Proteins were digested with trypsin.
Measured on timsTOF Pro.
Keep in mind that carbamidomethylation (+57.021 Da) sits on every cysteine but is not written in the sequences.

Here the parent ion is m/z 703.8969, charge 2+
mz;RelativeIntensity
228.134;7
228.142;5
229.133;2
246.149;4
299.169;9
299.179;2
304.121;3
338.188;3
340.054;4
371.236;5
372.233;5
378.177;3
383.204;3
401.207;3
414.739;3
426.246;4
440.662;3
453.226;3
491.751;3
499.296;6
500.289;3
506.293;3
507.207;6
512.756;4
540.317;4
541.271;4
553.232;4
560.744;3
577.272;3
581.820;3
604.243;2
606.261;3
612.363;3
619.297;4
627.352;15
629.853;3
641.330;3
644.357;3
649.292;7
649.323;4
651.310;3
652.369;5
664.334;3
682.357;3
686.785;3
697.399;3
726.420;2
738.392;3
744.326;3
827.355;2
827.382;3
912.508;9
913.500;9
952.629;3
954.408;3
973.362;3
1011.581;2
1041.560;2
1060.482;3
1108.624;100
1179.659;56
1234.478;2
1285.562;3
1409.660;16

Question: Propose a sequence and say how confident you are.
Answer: NIAPVWVQQPVR, probability 99%

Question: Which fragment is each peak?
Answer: 371.236 y3; 499.296 y4; 627.352 y5; 726.420 y6; 912.508 y7; 1011.581 y8; 506.293 y8++; 1108.624 y9; 1179.659 y10; 228.134 b2; 299.169 b3; 581.820 y10-NH3++; 664.334 b6-NH3; 383.204 int. PVW; 738.392 int. PVWVQQ

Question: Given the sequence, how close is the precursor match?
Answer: Calculated m/z: 703.8988; error: -2.7 ppm.

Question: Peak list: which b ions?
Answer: b2 and b3.